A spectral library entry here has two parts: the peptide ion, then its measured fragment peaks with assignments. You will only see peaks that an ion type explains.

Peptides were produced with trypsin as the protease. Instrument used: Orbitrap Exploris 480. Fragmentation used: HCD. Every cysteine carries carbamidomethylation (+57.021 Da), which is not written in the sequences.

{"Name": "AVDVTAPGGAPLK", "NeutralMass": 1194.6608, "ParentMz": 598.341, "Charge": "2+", "peaks": [[129.102, 613, "y1-H2O"], [130.087, 118, "y1-NH3"], [143.118, 694, "a2"], [147.113, 324, "y1"], [171.113, 383, "b2"], [186.087, 185, "int GGA"], [283.141, 86, "int APGG"], [286.140, 705, "b3"], [357.251, 341, "y3"], [542.330, 82, "y6"], [639.382, 999, "y7"], [710.420, 236, "y8"], [793.458, 174, "y9-H2O"], [811.466, 572, "y9"], [910.532, 135, "y10"], [1025.562, 339, "y11"]]}
Match confidence: fairly confident, 90%

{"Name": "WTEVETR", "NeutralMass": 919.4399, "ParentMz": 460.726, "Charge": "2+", "peaks": [[112.087, 22, "Imm-R-NH3"], [158.092, 50, "y1-NH3"], [159.091, 999, "Imm-W"], [175.119, 145, "y1"], [201.123, 40, "int EV-CO"], [203.102, 18, "int TE-CO"], [213.087, 36, "int TE-H2O"], [229.118, 24, "int EV"], [231.097, 45, "int TE"], [259.140, 60, "y2-NH3"], [260.139, 75, "a2"], [270.124, 34, "b2-H2O"], [276.166, 407, "y2"], [288.134, 54, "b2"], [330.166, 19, "int TEV"], [387.198, 45, "y3-H2O"], [388.183, 25, "y3-NH3"], [399.167, 32, "b3-H2O"], [405.208, 197, "y3"], [452.213, 115, "precursor-NH3^2"], [504.277, 383, "y4"], [615.309, 111, "y5-H2O"], [633.320, 696, "y5"], [716.357, 46, "y6-H2O"], [734.367, 759, "y6"]]}
Match confidence: confident, 99%